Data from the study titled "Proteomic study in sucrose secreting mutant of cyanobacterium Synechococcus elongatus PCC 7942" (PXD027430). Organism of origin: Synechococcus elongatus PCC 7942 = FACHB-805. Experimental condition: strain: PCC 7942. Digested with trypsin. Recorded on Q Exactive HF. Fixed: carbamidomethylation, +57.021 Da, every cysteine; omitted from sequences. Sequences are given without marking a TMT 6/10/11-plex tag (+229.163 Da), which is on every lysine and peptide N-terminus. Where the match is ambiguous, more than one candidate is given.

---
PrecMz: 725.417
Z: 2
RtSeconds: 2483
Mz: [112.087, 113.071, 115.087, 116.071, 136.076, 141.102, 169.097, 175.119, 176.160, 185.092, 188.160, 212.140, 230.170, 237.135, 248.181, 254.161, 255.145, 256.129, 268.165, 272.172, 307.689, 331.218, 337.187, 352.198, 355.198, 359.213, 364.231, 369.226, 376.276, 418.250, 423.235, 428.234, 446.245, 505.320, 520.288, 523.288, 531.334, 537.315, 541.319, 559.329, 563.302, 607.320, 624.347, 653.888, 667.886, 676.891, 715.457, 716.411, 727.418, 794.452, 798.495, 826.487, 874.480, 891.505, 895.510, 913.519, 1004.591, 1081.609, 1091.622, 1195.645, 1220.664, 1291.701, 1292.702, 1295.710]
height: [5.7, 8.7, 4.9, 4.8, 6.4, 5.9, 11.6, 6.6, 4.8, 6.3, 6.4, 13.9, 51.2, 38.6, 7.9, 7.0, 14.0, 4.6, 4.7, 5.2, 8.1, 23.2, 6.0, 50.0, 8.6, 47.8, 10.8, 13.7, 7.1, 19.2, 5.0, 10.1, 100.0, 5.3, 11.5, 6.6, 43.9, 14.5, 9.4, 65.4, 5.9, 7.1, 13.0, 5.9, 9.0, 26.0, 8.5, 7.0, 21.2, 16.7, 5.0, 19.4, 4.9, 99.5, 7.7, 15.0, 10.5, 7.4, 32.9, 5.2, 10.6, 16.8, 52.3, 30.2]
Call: ESIPAVSPAPRP
How sure: very high
Runners-up: none close
Modified residues: only the fixed ones
Calculated monoisotopic mass: 1448.8190 Da
Share of listed intensity explained: 74%
Bonds covered: 10 of 11
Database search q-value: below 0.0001
Order taken from the database: P8-A9
Peaks accounted for:
R-NH3 immonium	112.087
y1	116.071
int PA-CO	141.102
int PA	169.097
int SP	185.092
whole tag	230.170
y2-H2O	254.161
y2-NH3	255.145
int SPA	256.129
int PAV	268.165
y2	272.172
a1	331.218
y3-NH3	352.198
int PAVS	355.198
b1	359.213
y3	369.226
a2	418.250
y4-NH3	423.235
b2-H2O	428.234
b2	446.245
y5-NH3	520.288
int PAVSPA	523.288
a3	531.334
y5	537.315
b3-H2O	541.319
b3	559.329
y6-NH3	607.320
y6	624.347
b11^2+	667.886
precursor-H2O^2+	716.411
b5	727.418
y8	794.452
a6	798.495
b6	826.487
y9-NH3	874.480
y9	891.505
b7-H2O	895.510
b7	913.519
y10	1004.591
b9	1081.609
y11	1091.622